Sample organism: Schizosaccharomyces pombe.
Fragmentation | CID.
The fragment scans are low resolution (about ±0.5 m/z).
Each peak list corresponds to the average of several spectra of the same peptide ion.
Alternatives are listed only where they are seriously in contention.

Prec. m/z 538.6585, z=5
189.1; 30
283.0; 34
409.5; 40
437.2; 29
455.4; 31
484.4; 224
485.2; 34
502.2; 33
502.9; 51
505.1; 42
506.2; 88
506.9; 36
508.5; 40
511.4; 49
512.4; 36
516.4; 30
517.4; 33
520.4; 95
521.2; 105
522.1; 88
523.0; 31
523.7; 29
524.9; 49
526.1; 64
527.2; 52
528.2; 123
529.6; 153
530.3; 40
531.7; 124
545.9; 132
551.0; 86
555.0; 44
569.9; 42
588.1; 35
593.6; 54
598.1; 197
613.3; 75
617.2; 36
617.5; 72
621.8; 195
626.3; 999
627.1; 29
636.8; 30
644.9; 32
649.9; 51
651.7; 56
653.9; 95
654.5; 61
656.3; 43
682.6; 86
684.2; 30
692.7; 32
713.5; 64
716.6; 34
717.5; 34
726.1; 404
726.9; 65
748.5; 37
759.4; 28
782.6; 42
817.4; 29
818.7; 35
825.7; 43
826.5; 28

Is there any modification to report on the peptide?
Affirmative: carbamidomethylation on C15.

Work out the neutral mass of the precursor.
First m/z − 1.00728, then × 5: 2688.256 Da.

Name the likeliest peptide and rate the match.
STLIHGDEGESISLC(+57.02)HGQQEIHNK
Confidence: confident
Runners-up: none in contention

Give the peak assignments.
189.1 b2+; 484.4 y12+++; 520.4 b10++; 545.9 y9++; 551.0 y14+++; 682.6 y11++; 726.1 y12++